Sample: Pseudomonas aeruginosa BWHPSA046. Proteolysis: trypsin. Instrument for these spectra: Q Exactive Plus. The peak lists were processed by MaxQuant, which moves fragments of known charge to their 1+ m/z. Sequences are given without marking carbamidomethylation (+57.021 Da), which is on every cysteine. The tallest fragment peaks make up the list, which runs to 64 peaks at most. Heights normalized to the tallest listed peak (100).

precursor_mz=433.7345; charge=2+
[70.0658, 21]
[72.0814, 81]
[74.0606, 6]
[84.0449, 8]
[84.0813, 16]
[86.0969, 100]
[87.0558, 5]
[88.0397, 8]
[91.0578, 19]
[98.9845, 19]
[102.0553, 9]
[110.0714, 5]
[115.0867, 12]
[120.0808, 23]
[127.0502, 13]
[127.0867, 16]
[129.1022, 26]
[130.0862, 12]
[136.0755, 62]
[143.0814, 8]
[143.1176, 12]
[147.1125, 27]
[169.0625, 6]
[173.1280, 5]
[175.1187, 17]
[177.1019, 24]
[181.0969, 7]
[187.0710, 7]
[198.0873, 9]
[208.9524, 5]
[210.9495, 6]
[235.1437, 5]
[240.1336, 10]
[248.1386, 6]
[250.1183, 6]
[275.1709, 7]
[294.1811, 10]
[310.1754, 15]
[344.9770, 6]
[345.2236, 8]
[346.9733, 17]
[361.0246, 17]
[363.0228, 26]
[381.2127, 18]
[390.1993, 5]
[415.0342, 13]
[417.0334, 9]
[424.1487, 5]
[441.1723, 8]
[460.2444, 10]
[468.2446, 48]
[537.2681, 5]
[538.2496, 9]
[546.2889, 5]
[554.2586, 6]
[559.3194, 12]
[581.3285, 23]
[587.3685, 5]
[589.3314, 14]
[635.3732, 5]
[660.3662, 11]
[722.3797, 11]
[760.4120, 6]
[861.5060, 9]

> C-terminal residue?
Lysine (K)

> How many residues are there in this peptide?
Number of residues: 8.

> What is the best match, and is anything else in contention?
EGVLSAYK
How sure: 0.99

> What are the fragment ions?
72.0814 immonium V | 84.0449 immonium E-18 | 84.0813 immonium K-17 | 86.0969 immonium L/I | 102.0553 a1 | 129.1022 y1-18 | 130.0862 y1-17 | 136.0755 immonium Y | 147.1125 y1 | 169.0625 b2-18 | 187.0710 b2 | 310.1754 y2 | 381.2127 y3 | 468.2446 y4 | 581.3285 y5

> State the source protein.
Phosphoribosylformylglycinamidine synthase (purL, Q9HXN2), residues 248 to 255.

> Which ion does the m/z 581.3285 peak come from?
m/z 581.3285 is identified as y5, representing the last 5 residues (LSAYK), charge 1+.

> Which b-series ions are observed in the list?
b2.

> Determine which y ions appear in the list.
y1, y2, y3, y4 and y5.